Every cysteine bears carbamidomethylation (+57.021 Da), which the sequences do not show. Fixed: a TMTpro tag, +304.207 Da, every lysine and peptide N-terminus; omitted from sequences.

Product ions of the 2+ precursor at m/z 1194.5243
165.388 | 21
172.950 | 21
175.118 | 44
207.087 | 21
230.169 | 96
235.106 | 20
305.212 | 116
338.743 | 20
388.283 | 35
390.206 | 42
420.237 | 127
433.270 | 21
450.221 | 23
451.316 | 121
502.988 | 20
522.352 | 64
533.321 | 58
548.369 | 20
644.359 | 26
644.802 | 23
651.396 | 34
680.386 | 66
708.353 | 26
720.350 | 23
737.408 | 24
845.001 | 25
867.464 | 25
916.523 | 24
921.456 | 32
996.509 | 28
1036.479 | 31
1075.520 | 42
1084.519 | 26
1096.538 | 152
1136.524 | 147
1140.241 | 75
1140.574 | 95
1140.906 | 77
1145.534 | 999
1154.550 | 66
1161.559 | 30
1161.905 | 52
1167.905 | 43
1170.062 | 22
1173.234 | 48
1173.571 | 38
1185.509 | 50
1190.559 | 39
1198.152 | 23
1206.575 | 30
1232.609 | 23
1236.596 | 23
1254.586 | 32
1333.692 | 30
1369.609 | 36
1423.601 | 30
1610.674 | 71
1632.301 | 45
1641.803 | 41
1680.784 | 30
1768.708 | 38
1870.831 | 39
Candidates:
1) DLFGS(+79.97)DDEEESEEAK, probability 99%
Chemical formula: C85[13C]14H153N18[15N]4O43P
Mass error: -8.8 ppm
Explained intensity: 54%
Backbone bonds with an ion: 11 of 14
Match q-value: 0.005
Measured neutral mass: 2387.034 Da
Interpreted peaks:
- precursor-H3PO4^2+, 1145.534
- b1, 420.237
- y1, 451.316
- cleaved tag, 305.212
- y12-H3PO4, 1610.674
- b3, 680.386
- y2, 522.352
- b2, 533.321
- precursor-H2O^2+, 1185.509
- y14-H3PO4, 1870.831
- b13-H3PO4, 1768.708
- y9, 1369.609
- y3, 651.396
- y8, 1254.586
- b6-H3PO4, 921.456
- b7-H3PO4, 1036.479
- b10-H3PO4, 1423.601
- y6, 996.509
- y5, 867.464
- b4, 737.408

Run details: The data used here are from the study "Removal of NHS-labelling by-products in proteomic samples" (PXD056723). Organisms in this study: Homo sapiens and Bos taurus. The proteins were cleaved with trypsin. Instrument = Orbitrap Ascend; fragmentation = HCD.